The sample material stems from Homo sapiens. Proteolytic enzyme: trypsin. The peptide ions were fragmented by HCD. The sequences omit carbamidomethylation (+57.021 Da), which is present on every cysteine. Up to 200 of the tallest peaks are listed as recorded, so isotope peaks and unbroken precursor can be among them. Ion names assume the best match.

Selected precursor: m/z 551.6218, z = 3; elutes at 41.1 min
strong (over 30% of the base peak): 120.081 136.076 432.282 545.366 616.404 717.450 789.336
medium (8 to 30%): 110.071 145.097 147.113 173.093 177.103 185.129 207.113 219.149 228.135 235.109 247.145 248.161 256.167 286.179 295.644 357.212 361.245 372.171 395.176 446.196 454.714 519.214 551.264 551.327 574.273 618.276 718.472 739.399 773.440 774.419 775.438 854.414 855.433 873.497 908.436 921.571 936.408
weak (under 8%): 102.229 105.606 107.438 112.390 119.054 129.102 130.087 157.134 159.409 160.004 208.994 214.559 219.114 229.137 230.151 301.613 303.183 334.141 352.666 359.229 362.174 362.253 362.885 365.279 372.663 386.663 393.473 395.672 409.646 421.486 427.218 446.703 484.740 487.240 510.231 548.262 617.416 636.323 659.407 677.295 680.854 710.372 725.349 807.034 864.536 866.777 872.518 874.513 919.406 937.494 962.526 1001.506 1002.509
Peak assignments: 110.071 immonium H, 120.081 immonium F, 129.102 y1-H2O, 130.087 y1-NH3, 136.076 immonium Y, 145.097 internal TA-CO, 147.113 y1, 157.134 internal AL-CO, 173.093 internal TA, 185.129 internal AL, 207.113 a2, 230.151 y2-H2O, 235.109 b2, 248.161 y2, 256.167 internal ALA, 357.212 internal TALA, 359.229 y7^2, 361.245 y3, 372.171 b3, 386.663 b7-NH3^2, 395.176 b7^2, 432.282 y4, 510.231 b9-H2O^2, 545.366 y5, 616.404 y6, 618.276 b5, 717.450 y7, 789.336 b7, 936.408 b8
Matches:
#1 YAHM[Oxidation]VNGFTALALTK [99%]
Molecular formula: C75H117N19O21S | Calculated monoisotopic mass: 1651.8392 Da | Mass error: +2.6 ppm | Protein's organism: Homo sapiens